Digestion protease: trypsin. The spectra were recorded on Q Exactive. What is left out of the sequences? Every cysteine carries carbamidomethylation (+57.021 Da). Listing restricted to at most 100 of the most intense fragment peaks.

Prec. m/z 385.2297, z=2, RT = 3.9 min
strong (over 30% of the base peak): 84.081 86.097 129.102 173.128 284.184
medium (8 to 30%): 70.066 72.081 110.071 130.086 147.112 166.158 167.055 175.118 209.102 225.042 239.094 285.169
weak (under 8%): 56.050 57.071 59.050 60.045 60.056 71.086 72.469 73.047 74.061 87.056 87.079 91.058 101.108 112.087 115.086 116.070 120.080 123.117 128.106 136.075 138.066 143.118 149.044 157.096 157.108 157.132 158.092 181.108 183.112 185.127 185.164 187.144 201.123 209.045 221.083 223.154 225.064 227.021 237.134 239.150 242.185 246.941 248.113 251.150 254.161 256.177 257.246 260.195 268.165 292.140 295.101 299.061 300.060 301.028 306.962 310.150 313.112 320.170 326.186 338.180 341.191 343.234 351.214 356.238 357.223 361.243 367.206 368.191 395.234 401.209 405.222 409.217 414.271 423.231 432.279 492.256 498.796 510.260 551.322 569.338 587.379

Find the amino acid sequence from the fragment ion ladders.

From precursor m/z 385.2297 and charge 2+, the neutral mass comes to 768.445 Da.

From the C-terminus, the y series, with water plus one proton (19.018) as its origin:
y1 147.112: +128.094 = K
y2 260.195: +113.083 = L/I
y3 361.243: +101.048 = T
y4 432.279: +71.036 = A
y5 569.338: +137.059 = H
Interval from the last y ion to the full peptide (MH+): 200.11 = maybe L/I + S, or T + V; order not shown

b series, N-terminal end first, starting from the mass of a proton (1.007):
b2 201.123: +200.116 = maybe L/I + S, or T + V; order not shown
b3 338.180: +137.057 = H
b4 409.217: +71.037 = A
b5 510.260: +101.043 = T
End of the b ladder to MH+ - H2O: 241.18 = maybe K + L/I; order not shown

These singly charged ions give only part of the sequence: {200.116}HATLK. Each L may be isoleucine.

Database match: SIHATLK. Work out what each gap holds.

- SI: calculated 200.116, observed 200.116
Total: 768.449 Da calculated, 768.445 Da from the precursor.

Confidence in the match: almost certain, 99%
Peak labels:
- 60.045: a1
- 74.061: imm T
- 84.081: imm K-NH3
- 86.097: imm L/I
- 101.108: imm K
- 110.071: imm H
- 129.102: y1-H2O
- 130.086: y1-NH3
- 147.112: y1
- 173.128: a2
- 183.112: b2-H2O
- 201.123: b2
- 242.185: y2-H2O
- 260.195: y2
- 285.169: y5++
- 292.140: internal HAT-H2O
- 310.150: internal HAT
- 320.170: b3-H2O
- 338.180: b3
- 343.234: y3-H2O
- 361.243: y3
- 409.217: b4
- 414.271: y4-H2O
- 423.231: internal IHAT
- 432.279: y4
- 492.256: b5-H2O
- 510.260: b5
- 551.322: y5-H2O
- 569.338: y5